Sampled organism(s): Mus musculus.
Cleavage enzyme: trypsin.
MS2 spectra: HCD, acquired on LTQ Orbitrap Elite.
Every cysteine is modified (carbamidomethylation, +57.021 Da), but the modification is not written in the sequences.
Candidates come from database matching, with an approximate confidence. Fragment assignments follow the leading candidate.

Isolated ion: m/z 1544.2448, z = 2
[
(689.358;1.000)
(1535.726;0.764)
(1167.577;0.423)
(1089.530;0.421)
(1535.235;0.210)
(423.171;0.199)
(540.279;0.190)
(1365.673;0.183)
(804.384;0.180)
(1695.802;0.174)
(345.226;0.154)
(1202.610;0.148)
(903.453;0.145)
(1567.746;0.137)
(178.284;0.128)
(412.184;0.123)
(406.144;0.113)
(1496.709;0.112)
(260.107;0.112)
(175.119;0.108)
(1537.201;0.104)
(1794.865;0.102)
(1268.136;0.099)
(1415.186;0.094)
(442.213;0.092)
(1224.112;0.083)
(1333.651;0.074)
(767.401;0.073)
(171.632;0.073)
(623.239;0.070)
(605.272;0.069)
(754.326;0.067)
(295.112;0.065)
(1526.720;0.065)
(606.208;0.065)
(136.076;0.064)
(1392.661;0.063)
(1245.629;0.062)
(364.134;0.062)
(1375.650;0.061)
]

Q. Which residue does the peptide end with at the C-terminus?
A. Residue: arginine (R).

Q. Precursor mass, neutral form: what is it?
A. 3086.475 Da, found by subtracting 1.00728 from the m/z and multiplying the difference by 2.

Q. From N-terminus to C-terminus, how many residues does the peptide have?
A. A total of 27 residues.

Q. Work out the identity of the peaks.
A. {"immonium Y": 136.076, "y1": 175.119, "b2": 260.107, "internal MY": 295.112, "y3": 345.226, "b3-NH3": 406.144, "internal PQGE": 412.184, "b3": 423.171, "internal PQGEK": 540.279, "b5-H2O": 623.239, "y7": 689.358, "b6": 754.326, "y8": 804.384, "y9": 903.453, "y10": 1089.530, "y21²⁺": 1167.577, "y11": 1202.610, "y22²⁺": 1224.112, "y12": 1365.673, "b12-NH3": 1375.650, "b12": 1392.661, "y13": 1496.709, "parent-H2O²⁺": 1535.235, "parent-NH3²⁺": 1535.726, "y14": 1567.746, "y15": 1695.802, "y16": 1794.865}

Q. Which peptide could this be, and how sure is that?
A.
#1 QMYMSLPQGEKVQAMYIWVDGTGEGLR: near certain

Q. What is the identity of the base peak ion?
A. m/z 689.358, ion y7, the last 7 residues (GTGEGLR), charge 1+.

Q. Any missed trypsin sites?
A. 1, on the C-terminal side of K11.

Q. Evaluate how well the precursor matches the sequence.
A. Error +2.8 ppm vs. calculated m/z 1544.2405.

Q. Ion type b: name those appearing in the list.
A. b2, b3, b6 and b12.